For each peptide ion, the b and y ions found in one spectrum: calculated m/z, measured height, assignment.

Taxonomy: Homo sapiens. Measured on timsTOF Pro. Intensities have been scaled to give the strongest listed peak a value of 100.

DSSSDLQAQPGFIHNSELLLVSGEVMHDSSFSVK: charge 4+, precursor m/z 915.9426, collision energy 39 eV
453.719 45 y8²⁺
492.157 100 b5
519.240 69 y9²⁺
605.241 52 b6
661.806 60 y12²⁺
705.322 37 y13²⁺
733.300 68 b7
769.373 55 y7
804.337 36 b8
906.432 37 y8
1037.472 21 y9
1158.070 69 y21²⁺
1322.604 26 y12
1409.637 35 y13

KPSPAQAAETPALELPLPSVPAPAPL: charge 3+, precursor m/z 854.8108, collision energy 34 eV
226.155 22 b2
229.155 25 y2
397.245 28 y4
440.730 31 b9²⁺
468.282 16 y5
481.277 21 b5
565.334 42 y6
575.299 59 b12²⁺
609.336 13 b6
631.841 32 b13²⁺
664.403 15 y7
680.373 19 b7
696.362 100 b14²⁺
751.410 31 b8
751.435 22 y8
752.904 47 b15²⁺
801.430 7 b16²⁺
848.488 30 y9
857.972 17 b17²⁺
880.452 17 b9
906.499 27 b18²⁺
950.015 22 b19²⁺
961.572 17 y10
981.500 16 b10
999.549 32 b20²⁺
1058.625 29 y11
1078.553 11 b11
1083.594 23 b22²⁺
1149.590 21 b12
1167.639 25 b24²⁺
1171.708 3 y12
1262.674 13 b13
1391.717 18 b14
1504.801 9 b15

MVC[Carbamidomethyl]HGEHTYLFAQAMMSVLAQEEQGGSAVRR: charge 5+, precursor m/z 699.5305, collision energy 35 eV
231.116 55 b2
415.733 49 y8²⁺
426.168 55 b7²⁺
476.692 46 b8²⁺
480.254 44 y9²⁺
544.776 40 y10²⁺
558.224 65 b9²⁺
588.358 48 y5
608.805 80 y11²⁺
614.766 100 b10²⁺
644.324 49 y12²⁺
688.300 47 b11²⁺
700.866 52 y13²⁺
714.270 36 b6
723.818 57 b12²⁺
750.400 49 y14²⁺
787.848 40 b13²⁺
793.916 43 y15²⁺
823.366 86 b14²⁺
851.329 31 b7
859.436 64 y16²⁺
888.886 46 b15²⁺
924.956 56 y17²⁺
952.376 32 b8
960.475 46 y18²⁺
1024.504 31 y19²⁺
1228.524 29 b10

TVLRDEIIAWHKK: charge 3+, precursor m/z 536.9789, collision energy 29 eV
275.208 18 y2
357.693 30 b6²⁺
391.737 40 y6²⁺
412.267 100 y3
448.279 29 y7²⁺
470.777 47 b8²⁺
585.336 41 b5
598.346 27 y4
599.335 38 b10²⁺
648.365 37 y10²⁺
667.864 16 b11²⁺
669.383 35 y5
704.907 23 y11²⁺
714.378 62 b6
731.912 23 b12²⁺
754.441 22 y12²⁺
782.467 49 y6
827.462 47 b7
940.546 23 b8
1011.583 4 b9
1139.621 10 y9
1197.663 19 b10

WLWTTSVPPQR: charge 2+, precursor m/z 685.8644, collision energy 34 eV
486.250 63 b3
497.283 62 y4
587.298 84 b4
683.383 100 y6
784.431 61 y7
885.479 57 y8
1071.558 58 y9
1184.642 44 y10

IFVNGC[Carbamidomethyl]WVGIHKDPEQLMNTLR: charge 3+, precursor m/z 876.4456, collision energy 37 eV
261.160 36 b2
360.228 47 b3
374.213 83 y6²⁺
503.294 30 y4
551.290 64 y9²⁺
642.321 44 b11²⁺
672.851 50 y11²⁺
691.323 36 b6
741.380 100 y12²⁺
747.418 49 y6
763.882 52 b13²⁺
797.922 47 y13²⁺
826.433 81 y14²⁺
875.477 22 y7
875.967 43 y15²⁺
876.930 20 b15²⁺
877.403 23 b7
940.959 22 b16²⁺
969.007 33 y16²⁺
1033.492 43 b9
1049.022 29 y17²⁺
1077.533 54 y18²⁺
1101.572 26 y9
1134.554 36 y19²⁺
1184.089 32 y20²⁺
1216.599 35 y10

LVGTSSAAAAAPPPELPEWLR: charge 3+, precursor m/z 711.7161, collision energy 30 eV
350.692 39 y5²⁺
520.282 29 y8²⁺
568.809 39 y9²⁺
603.325 22 y4
616.330 35 b7
617.335 66 y10²⁺
652.854 35 y11²⁺
687.367 15 b8
688.372 21 y12²⁺
700.378 13 y5
758.404 26 b9
759.409 15 y14²⁺
813.462 20 y6
829.441 29 b10
900.479 14 b11
942.504 30 y7
997.531 18 b12
1010.529 100 y20²⁺
1039.557 17 y8
1136.610 15 y9
1233.663 11 y10

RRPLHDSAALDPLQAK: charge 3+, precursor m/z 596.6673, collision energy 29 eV
218.150 44 y2
313.210 42 b2
346.208 68 y3
388.220 70 b6²⁺
431.736 85 b7²⁺
467.254 42 b8²⁺
502.773 76 b9²⁺
556.345 50 y5
559.315 44 b10²⁺
564.798 45 y11²⁺
616.828 100 b11²⁺
660.405 28 b5
665.355 37 b12²⁺
721.897 43 b13²⁺
784.456 33 y7
785.926 75 b14²⁺
816.447 45 y15²⁺
1232.649 50 b11

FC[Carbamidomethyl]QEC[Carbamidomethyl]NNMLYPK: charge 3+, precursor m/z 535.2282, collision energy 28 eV
244.166 71 y2
308.106 73 b2
407.229 100 y3
436.165 66 b3
520.313 90 y4
565.208 86 b4
651.353 43 y5
765.396 43 y6
839.281 80 b6
879.439 69 y7
953.324 8 b7
1084.365 37 b8

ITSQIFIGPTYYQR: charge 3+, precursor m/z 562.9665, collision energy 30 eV
233.624 12 y3²⁺
414.206 31 y6²⁺
430.230 78 b4
466.241 100 y3
543.314 63 b5
629.304 97 y4
629.335 15 y10²⁺
690.382 28 b6
730.352 100 y5
827.405 86 y6
860.488 26 b8
884.426 57 y7
997.510 9 y8
1144.579 18 y9
1257.663 12 y10

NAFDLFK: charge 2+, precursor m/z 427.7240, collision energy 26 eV
294.181 100 y2
407.265 63 y3
522.292 82 y4
669.361 26 y5
740.398 45 y6